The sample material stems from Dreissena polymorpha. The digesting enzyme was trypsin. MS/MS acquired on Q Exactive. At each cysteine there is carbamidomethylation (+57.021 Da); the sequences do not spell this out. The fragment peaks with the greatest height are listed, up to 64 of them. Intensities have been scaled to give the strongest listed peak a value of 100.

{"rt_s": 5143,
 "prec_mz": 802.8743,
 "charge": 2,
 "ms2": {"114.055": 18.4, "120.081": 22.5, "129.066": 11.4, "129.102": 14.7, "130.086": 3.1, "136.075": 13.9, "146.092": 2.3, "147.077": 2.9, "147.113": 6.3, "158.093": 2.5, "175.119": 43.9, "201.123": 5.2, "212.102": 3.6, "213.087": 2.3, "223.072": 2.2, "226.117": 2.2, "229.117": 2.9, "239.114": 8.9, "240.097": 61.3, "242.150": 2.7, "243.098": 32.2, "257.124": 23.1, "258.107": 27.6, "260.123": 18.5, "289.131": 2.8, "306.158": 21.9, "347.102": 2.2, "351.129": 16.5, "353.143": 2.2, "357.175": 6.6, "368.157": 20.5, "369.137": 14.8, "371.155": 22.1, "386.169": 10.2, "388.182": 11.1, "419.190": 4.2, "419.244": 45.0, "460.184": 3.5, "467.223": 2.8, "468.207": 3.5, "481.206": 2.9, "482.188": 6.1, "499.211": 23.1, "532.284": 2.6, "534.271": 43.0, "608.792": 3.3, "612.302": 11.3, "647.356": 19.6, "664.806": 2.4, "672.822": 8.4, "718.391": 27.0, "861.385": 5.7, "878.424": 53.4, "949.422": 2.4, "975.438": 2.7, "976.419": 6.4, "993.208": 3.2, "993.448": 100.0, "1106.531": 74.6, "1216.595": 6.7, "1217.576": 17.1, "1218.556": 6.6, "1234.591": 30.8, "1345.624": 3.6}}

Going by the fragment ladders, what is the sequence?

The neutral mass calculated from the precursor m/z 802.8743 and charge 2+ is 1603.734 Da.

y ions, from the C-terminus, starting at water plus a proton (19.018):
y1 175.119: +156.101 = R
y2 306.158: +131.039 = M
y3 419.244: +113.086 = L/I
y4 534.271: +115.027 = D
y5 647.356: +113.085 = L/I
y6 718.391: +71.035 = A
y7 878.424: +160.033 = C(+57.02)
y8 993.448: +115.024 = D
y9 1106.531: +113.083 = L/I
y10 1234.591: +128.060 = Q
Last y ion to MH+: 370.15 = a gap (residues unknown)

b ions read from the N-terminal end; the starting point is a proton (1.007):
b1 114.055: +113.048 = A with the terminal +42.01
b2 243.098: +129.043 = E
b3 371.155: +128.057 = Q
b4 499.211: +128.056 = Q
b5 612.302: +113.091 = L/I

Sequence matched: (+42.01)-AEQQLDCALDLMR (theoretical mass 1603.733 Da). The masses do not tell L from I, so that choice is not read from the ladders.

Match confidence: 99%
Fragment assignments: 114.055 is b1 | 158.093 is y1-NH3 | 175.119 is y1 | 201.123 is internal LD-CO | 229.117 is internal LD | 240.097 is internal EQ-H2O | 242.150 is internal QL | 243.098 is b2 | 257.124 is internal QQ | 258.107 is internal EQ | 289.131 is y2-NH3 | 306.158 is y2 | 347.102 is internal DCA | 353.143 is b3-H2O | 357.175 is internal QLD | 368.157 is internal EQQ-H2O | 371.155 is b3 | 386.169 is internal EQQ | 419.244 is y3 | 460.184 is internal LDCA | 481.206 is b4-H2O | 482.188 is b4-NH3 | 499.211 is b4 | 534.271 is y4 | 608.792 is y10-H2O++ | 612.302 is b5 | 647.356 is y5 | 672.822 is y11-H2O++ | 718.391 is y6 | 861.385 is y7-NH3 | 878.424 is y7 | 975.438 is y8-H2O | 976.419 is y8-NH3 | 993.448 is y8 | 1106.531 is y9 | 1217.576 is y10-NH3 | 1234.591 is y10 | 1345.624 is y11-NH3